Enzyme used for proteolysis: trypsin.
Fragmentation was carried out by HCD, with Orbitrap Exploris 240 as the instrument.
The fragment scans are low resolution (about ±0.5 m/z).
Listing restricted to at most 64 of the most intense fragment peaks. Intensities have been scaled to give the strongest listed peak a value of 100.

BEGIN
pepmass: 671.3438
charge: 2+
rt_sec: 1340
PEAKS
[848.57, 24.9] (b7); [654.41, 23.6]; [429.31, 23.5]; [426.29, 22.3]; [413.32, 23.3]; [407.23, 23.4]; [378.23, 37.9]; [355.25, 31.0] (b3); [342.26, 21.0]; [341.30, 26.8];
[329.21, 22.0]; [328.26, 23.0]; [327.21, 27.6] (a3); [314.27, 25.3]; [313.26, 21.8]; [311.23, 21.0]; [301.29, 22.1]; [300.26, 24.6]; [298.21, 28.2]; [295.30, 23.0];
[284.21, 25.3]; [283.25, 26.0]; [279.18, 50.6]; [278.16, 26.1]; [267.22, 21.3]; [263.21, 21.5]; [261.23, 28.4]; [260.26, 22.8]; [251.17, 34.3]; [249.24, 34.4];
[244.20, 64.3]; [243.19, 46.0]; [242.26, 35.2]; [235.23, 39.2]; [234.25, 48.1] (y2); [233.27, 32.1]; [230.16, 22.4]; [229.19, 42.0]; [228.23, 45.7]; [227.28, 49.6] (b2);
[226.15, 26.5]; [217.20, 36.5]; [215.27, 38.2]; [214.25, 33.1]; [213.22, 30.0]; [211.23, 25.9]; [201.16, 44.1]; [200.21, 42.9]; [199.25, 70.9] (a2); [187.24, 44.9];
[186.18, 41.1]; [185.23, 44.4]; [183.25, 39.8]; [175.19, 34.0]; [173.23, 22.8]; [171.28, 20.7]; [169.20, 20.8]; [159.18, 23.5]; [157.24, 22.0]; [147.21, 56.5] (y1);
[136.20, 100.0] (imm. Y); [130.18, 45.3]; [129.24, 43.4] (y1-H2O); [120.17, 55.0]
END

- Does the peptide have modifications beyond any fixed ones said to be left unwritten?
  None to report.

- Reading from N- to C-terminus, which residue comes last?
  Glutamine, Q.

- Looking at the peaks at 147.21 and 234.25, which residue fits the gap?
  Gap of 87.04 observed, consistent with residue mass 87.03 for serine (S).

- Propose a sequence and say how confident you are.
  {"LLQIHENPYSQ": "very strong, 98%"}

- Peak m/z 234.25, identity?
  The identity of the m/z 234.25 peak is y2: the last 2 residues (SQ), charge 1+.

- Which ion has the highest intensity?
  m/z: 136.20 | Ion: imm. Y | Description: the immonium ion of tyrosine